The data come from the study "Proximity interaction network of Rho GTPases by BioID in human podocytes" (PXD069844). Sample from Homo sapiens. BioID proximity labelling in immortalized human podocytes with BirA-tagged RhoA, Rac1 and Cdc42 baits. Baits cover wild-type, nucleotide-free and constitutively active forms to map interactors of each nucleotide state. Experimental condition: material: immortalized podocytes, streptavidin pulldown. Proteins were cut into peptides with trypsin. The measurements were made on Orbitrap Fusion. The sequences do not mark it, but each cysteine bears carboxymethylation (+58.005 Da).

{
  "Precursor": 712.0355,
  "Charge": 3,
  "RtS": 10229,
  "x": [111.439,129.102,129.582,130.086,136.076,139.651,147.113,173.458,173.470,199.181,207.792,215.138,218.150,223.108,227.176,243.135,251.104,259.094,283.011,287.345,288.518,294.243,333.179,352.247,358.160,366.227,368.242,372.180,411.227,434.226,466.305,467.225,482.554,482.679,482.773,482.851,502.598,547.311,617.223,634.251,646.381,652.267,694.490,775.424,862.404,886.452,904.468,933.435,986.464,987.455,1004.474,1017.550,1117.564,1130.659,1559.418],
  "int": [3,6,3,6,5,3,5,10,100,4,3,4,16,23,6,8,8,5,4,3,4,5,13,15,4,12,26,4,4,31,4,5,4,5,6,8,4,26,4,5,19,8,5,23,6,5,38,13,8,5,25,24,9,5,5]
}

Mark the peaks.
- 129.10: y1-H2O
- 130.09: y1-NH3
- 136.08: imm Y
- 147.11: y1
- 199.18: internal LL-CO
- 215.14: internal IT
- 218.15: y2
- 223.11: a2
- 227.18: internal LL
- 243.14: internal LE
- 251.10: b2
- 259.09: internal EE
- 333.18: y3
- 358.16: internal EEV
- 372.18: internal LEE
- 411.23: internal EPLA
- 434.23: y4
- 466.31: internal PLAAL
- 547.31: y5
- 634.25: b6-H2O
- 646.38: y6
- 652.27: b6
- 775.42: y7
- 862.40: b8
- 886.45: y8-H2O
- 904.47: y8
- 933.44: b9
- 986.46: b10-H2O
- 987.46: b10-NH3
- 1004.47: b10
- 1017.55: y9
- 1117.56: b11

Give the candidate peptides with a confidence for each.
SYGSQEPLAALLEEVITDAK
Match probability: 99%

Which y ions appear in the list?
y1, y2, y3, y4, y5, y6, y7, y8 and y9.

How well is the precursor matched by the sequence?
A theoretical m/z of 712.0353 puts the error at +0.3 ppm.

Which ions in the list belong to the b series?
b2, b6, b8, b9, b10 and b11.

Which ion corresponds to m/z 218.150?
Peak at m/z 218.150, assigned y2: the last 2 residues (AK), charge 1+.